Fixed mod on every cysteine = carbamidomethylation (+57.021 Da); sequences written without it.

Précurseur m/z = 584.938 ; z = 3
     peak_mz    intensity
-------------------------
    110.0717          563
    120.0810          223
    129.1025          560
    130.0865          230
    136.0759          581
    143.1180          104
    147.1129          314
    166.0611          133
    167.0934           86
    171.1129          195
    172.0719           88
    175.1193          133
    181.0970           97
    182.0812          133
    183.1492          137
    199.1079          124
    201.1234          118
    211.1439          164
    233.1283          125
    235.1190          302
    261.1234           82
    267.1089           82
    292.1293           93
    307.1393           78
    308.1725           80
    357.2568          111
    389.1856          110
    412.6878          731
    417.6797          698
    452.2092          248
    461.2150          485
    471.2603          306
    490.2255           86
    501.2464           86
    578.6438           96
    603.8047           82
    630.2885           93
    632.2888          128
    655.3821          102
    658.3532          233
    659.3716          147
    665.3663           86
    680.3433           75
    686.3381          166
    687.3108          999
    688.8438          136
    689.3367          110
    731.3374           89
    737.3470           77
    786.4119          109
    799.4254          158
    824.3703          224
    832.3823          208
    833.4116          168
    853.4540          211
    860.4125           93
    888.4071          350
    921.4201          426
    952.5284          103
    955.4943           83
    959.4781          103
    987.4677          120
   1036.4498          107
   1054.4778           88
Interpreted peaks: 110.0717: immonium H; 136.0759: immonium Y; 171.1129: a2; 175.1193: y1; 181.0970: b2-H2O; 199.1079: b2; 233.1283: int. PY-CO; 235.1190: int. PH; 261.1234: int. PY; 292.1293: int. YQ; 389.1856: int. PYQ; 412.6878: y6^2; 452.2092: y7-H2O^2; 461.2150: y7^2; 490.2255: b4; 501.2464: y3; 630.2885: y4; 632.2888: y11^2; 687.3108: y5; 824.3703: y6; 832.3823: b8; 921.4201: y7; 1036.4498: y8
Peptide: TPYQGAVDPHGEYYR [high]
Mods: none; Calculated monoisotopic mass: 1751.7903 Da; Matched intensity: 48%; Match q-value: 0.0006; From protein: Protein GLC8 (GLC8, P41818); Protein's organism: Saccharomyces cerevisiae

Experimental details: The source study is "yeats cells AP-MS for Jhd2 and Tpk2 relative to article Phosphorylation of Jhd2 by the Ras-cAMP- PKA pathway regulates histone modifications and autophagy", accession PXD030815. Species: Saccharomyces cerevisiae. Proteins were proteolysed with trypsin. Tandem mass spectra were obtained on Q Exactive HF by means of HCD fragmentation.